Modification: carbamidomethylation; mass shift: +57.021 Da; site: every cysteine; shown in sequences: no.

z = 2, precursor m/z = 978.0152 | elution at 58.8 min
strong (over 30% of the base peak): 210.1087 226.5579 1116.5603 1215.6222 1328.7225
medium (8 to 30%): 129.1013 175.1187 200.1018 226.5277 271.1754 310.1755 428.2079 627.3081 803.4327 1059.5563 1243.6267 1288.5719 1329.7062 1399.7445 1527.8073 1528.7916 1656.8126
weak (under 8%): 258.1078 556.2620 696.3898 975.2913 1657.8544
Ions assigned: 175.1187 y1 +R, 803.4327 y7, 1059.5563 y9 +QQ, 1116.5603 y10 +G, 1215.6222 y11 +V, 1328.7225 y12 +L, 1399.7445 y13 +A, 1527.8073 y14 +Q, 200.1018 b3 +AAG, 428.2079 b5 +VE, 556.2620 b6 +Q, 627.3081 b7 +A, 258.1078 EQ internal
Ranking:
* AAGVEQALVGQQATEEVVR | 99%
Modified residues: none
Error: +2.0 ppm
Bonds covered: 9 of 18
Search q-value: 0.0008
Observed mass: 1954.016 Da
Residues whose order the peaks leave open: A1-G3, V4-E5, A13-V18

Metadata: Sample details: material: tomb wall material. Peptides were produced with trypsin as the protease. Instrument = Orbitrap Exploris 480.